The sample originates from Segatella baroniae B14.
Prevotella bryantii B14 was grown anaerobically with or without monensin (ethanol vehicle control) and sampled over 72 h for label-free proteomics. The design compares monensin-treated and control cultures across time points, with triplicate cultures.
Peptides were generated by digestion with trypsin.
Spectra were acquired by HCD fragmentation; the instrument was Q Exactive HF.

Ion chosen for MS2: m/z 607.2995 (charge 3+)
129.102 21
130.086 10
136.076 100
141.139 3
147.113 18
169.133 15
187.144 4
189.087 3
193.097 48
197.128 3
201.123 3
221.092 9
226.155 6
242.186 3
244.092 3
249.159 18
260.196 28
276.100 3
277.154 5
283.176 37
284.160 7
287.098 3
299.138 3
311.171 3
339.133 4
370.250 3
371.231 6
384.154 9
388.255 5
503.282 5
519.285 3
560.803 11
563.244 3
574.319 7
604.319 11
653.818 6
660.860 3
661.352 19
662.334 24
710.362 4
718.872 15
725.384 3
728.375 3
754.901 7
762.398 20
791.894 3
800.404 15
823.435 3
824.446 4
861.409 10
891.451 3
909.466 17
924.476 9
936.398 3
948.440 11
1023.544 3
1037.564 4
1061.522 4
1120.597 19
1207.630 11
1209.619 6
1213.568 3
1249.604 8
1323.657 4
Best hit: GYYLNGDKFTSADQLK (0.99)
Modifications: none
Elemental formula: C82H122N20O27
Theoretical neutral mass: 1818.8788 Da
Precursor mass error: -1.2 ppm
Explained intensity: 67%
From protein: Putative lipoprotein (PBR_1847, D8DUU4)
Measured neutral mass: 1818.877 Da
Residues whose order the peaks leave open: G1-Y2, G6-D7
Assignments: 129.102 [y1-H2O+] | 130.086 [y1-NH3+] | 136.076 [imm Y] | 147.113 [y1+] | 189.087 [int. TS] | 193.097 [a2+] | 221.092 [b2+] | 242.186 [y2-H2O+] | 244.092 [int. DQ] | 249.159 [int. YL-CO] | 260.196 [y2+] | 277.154 [int. YL] | 287.098 [int. NGD] | 371.231 [y3-NH3+] | 384.154 [b3+] | 388.255 [y3+] | 503.282 [y4+] | 519.285 [y9++] | 574.319 [y5+] | 653.818 [y12-NH3++] | 661.352 [y6+] | 662.334 [y12++] | 710.362 [y13-NH3++] | 718.872 [y13++] | 762.398 [y7+] | 791.894 [y14-NH3++] | 800.404 [y14++] | 891.451 [y8-H2O+] | 909.466 [y8+] | 1037.564 [y9+] | 1209.619 [y11+] | 1323.657 [y12+]